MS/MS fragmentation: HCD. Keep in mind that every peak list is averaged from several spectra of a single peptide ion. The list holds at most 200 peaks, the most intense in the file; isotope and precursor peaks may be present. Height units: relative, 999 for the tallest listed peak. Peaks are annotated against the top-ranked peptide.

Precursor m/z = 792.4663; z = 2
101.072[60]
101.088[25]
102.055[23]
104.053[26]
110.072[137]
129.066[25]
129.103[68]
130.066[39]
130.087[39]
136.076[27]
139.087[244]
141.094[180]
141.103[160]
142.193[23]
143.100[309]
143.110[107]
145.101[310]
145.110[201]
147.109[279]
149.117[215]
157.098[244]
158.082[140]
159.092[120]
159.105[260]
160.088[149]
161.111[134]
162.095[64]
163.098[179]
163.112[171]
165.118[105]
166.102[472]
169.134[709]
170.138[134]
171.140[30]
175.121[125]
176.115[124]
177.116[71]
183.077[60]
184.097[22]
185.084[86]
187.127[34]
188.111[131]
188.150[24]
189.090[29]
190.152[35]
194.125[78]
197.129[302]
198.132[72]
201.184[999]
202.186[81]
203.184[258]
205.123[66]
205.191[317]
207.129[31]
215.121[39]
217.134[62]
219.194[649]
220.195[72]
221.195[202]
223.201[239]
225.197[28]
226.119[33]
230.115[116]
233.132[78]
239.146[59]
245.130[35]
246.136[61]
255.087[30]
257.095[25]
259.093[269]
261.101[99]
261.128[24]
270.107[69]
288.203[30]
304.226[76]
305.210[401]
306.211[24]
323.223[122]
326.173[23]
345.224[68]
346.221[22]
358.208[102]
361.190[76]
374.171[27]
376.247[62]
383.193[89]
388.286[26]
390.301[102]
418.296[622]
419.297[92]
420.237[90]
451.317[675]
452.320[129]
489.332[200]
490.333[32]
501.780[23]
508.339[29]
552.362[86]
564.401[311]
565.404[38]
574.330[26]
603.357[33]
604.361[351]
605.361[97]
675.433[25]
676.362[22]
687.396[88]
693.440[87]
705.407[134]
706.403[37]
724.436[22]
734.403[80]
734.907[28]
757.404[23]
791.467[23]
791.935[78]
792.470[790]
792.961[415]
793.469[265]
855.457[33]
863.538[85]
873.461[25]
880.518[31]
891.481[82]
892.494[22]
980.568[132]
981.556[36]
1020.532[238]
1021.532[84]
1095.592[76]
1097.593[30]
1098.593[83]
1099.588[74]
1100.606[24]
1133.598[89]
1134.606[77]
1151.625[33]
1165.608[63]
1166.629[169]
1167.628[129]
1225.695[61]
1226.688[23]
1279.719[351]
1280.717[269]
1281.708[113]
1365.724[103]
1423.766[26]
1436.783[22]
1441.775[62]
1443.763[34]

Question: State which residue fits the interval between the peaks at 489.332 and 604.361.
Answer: Gap of 115.029 observed, consistent with residue mass 115.027 for aspartate (D).

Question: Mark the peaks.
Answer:
* 102.055 = immonium E
* 159.092 = immonium W
* 305.210 = cleaved tag
* 306.211 = cleaved tag iso1
* 390.301 = a1
* 418.296 = b1
* 419.297 = b1 iso1
* 451.317 = y1
* 452.320 = y1 iso1
* 489.332 = b2
* 490.333 = b2 iso1
* 564.401 = y2
* 565.404 = y2 iso1
* 604.361 = b3
* 605.361 = b3 iso1
* 675.433 = y3-H2O
* 687.396 = b4-H2O
* 693.440 = y3
* 705.407 = b4
* 706.403 = b4 iso1
* 792.470 = prec^2
* 792.961 = prec^2 iso1
* 793.469 = prec^2 iso2
* 873.461 = b5-H2O
* 891.481 = b5
* 892.494 = b5 iso1
* 980.568 = y5
* 981.556 = y5 iso1
* 1020.532 = b6
* 1021.532 = b6 iso1
* 1095.592 = y6
* 1133.598 = b7
* 1134.606 = b7 iso1
* 1166.629 = y7
* 1167.628 = y7 iso1

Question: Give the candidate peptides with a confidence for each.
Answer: [iTRAQ8plex]-IADTWELK[iTRAQ8plex] (prob. 99%)

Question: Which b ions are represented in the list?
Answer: b1, b2, b3, b4, b5, b6 and b7.

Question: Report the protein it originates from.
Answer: Probable dimethyl sulfoxide reductase chain YnfF (ynfF, P77783), residues 651 to 658.

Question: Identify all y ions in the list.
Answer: y1, y2, y3, y5, y6 and y7.